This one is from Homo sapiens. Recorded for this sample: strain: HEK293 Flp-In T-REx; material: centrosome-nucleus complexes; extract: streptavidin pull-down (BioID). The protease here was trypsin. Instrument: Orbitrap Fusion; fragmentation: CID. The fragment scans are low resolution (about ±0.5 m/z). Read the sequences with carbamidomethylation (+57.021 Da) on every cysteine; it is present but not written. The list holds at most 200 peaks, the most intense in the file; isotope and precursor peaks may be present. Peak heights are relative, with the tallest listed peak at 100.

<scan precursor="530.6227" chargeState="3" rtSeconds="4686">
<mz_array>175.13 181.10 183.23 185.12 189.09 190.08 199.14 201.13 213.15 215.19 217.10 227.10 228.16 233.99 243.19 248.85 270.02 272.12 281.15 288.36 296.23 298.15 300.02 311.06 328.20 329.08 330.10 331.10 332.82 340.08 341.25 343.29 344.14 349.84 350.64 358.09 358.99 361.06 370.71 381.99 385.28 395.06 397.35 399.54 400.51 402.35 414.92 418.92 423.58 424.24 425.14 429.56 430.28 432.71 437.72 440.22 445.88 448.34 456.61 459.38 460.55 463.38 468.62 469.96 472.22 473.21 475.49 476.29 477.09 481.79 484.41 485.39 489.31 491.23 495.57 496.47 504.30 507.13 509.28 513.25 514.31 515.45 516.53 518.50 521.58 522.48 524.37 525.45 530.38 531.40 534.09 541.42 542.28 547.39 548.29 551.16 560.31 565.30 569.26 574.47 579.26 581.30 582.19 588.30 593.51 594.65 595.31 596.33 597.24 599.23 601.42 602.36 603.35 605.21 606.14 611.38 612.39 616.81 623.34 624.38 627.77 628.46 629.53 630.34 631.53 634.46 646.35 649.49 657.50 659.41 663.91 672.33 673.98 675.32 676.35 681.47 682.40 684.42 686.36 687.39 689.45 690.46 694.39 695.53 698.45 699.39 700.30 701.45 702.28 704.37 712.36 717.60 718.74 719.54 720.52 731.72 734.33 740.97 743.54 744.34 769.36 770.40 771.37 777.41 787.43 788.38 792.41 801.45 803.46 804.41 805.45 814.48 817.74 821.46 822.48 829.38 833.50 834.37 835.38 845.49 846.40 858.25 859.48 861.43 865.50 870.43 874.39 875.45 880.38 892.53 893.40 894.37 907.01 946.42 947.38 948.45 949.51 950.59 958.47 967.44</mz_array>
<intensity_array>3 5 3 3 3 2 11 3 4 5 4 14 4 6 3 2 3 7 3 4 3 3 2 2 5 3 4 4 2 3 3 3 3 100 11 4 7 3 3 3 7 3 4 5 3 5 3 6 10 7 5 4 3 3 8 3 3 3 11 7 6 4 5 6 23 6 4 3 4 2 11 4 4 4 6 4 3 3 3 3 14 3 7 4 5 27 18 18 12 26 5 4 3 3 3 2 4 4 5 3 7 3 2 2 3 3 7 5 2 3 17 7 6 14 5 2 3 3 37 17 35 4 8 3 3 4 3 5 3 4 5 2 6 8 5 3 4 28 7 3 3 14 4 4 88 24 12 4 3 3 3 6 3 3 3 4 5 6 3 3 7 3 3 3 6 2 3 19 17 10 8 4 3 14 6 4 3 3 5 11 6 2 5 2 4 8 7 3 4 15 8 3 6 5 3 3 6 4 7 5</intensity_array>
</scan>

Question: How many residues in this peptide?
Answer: Residues: 15.

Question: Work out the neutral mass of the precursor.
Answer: 1588.846 Da [(m/z − 1.00728) × 3].

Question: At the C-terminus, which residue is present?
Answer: S = serine.

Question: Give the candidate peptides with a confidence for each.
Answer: TPEPVVPTAPELRPS
Estimated probability: 99%
Lower-ranked matches: nothing close

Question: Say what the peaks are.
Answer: 472.22 = y4, 601.42 = y5, 698.45 = y6, 349.84 = y6^2+, 870.43 = y8, 484.41 = y9^2+, 199.14 = b2, 328.20 = b3, 524.37 = b5, 623.34 = b6, 821.46 = b8, 892.53 = b9, 803.46 = b8-18, 473.21 = y4 M+1, 602.36 = y5 M+1, 624.38 = b6 M+1, 699.39 = y6 M+1, 804.41 = b8-18 M+1, 822.48 = b8 M+1, 893.40 = b9 M+1

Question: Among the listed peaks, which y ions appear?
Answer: y4, y5, y6, y8 and y9.

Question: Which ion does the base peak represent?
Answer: m/z 349.84 is y6^2+: the last 6 residues (PELRPS), charge 2+.

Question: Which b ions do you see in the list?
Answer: b2, b3, b5, b6, b8 and b9.

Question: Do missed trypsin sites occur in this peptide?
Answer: No site was missed.